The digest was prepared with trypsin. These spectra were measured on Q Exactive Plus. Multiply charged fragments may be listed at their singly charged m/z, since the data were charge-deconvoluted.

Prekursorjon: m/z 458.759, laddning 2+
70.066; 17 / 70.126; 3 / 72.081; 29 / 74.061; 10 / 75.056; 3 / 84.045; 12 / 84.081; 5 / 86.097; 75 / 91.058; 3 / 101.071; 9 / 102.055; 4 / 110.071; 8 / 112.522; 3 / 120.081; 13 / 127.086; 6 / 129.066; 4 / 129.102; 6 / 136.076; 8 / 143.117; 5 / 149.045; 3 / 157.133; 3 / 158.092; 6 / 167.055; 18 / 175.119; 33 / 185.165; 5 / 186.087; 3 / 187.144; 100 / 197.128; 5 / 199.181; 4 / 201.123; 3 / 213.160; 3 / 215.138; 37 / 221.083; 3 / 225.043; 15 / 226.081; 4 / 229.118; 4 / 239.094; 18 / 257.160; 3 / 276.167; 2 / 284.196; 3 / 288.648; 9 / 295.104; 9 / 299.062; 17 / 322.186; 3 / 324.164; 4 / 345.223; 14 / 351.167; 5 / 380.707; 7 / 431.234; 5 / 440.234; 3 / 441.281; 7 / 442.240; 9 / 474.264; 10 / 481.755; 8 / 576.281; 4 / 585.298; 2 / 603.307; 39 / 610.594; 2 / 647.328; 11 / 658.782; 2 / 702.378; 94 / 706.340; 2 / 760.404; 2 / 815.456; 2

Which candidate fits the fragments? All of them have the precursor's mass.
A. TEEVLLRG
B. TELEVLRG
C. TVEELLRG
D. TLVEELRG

D, i.e. TLVEELRG. For the b and y ions, the match counts are 2 for A, 2 for B, 3 for C and 6 for D.

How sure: confident
Fragment assignments:
m/z 187.144: a2
m/z 702.378: y6
m/z 86.097: immonium L/I
m/z 603.307: y5
m/z 215.138: b2
m/z 72.081: immonium V
m/z 345.223: y3
m/z 84.045: immonium E-H2O
m/z 74.061: a1
m/z 474.264: y4
m/z 185.165: int. LV-CO
m/z 197.128: b2-H2O
m/z 229.118: int. VE
m/z 102.055: immonium E
m/z 213.160: int. LV
m/z 201.123: int. VE-CO
m/z 585.298: y5-H2O
m/z 815.456: y7